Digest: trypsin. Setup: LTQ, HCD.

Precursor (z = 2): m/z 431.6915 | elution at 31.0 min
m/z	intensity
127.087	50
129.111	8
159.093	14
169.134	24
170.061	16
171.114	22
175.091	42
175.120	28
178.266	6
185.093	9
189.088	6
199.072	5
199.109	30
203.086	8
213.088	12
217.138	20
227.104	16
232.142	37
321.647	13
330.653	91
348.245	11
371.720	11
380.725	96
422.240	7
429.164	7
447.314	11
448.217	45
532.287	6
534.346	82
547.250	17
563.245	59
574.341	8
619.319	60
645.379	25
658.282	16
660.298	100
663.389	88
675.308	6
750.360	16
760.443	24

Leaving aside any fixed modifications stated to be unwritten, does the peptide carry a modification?
No, there is none to report.

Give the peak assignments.
175.120 y1 +R
232.142 y2 +G
448.217 y4 +TD
563.245 y5 +D
660.298 y6 +P
330.653 y6 2+
203.086 b2 +AM
321.647 y6-H2O 2+
175.091 a2
429.164 int(PDTD)

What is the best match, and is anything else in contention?
AMPDTDGR
Chance of being right: 0.99

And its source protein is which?
Hypothetical conserved protein (RHE_PE00346, Q2K0Y5), residues 168 to 175.